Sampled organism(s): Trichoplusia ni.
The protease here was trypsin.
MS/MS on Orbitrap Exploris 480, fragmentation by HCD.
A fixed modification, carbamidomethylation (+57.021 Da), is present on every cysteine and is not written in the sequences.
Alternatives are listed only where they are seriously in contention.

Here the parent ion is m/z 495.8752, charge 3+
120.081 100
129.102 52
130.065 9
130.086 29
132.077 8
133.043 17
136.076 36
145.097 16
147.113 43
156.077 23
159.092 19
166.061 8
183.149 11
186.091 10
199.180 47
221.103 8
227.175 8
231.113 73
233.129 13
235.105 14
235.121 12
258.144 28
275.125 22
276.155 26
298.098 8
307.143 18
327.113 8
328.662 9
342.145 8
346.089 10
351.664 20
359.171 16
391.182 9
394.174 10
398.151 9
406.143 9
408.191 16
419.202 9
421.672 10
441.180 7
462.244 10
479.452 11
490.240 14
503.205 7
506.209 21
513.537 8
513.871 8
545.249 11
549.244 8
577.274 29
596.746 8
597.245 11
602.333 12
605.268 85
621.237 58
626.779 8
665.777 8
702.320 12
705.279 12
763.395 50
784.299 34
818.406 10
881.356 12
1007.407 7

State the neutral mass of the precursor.
1484.604 Da, the result of (m/z minus 1.00728) times 3.

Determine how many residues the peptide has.
12 residues.

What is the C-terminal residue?
Residue: lysine (K).

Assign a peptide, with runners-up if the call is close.
DFRGEPYDDDEK 99%

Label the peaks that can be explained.
147.113 [y1], 276.155 [y2], 391.182 [y3], 506.209 [y4], 621.237 [y5], 784.299 [y6], 881.356 [y7], 441.180 [y7++], 419.202 [b3], 605.268 [b5], 702.320 [b6], 351.664 [b6++], 129.102 [y1-H2O], 130.086 [y1-NH3], 258.144 [y2-H2O], 235.105 [a2], 577.274 [a5], 346.089 [int DDD], 490.240 [int FRGE], 120.081 [immonium F], 136.076 [immonium Y]

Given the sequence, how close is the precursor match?
Against the calculated m/z of 495.8758, the error is -1.2 ppm.

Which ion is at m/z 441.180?
The annotation at m/z 441.180 is y7++, which stands for the last 7 residues (PYDDDEK), charge 2+.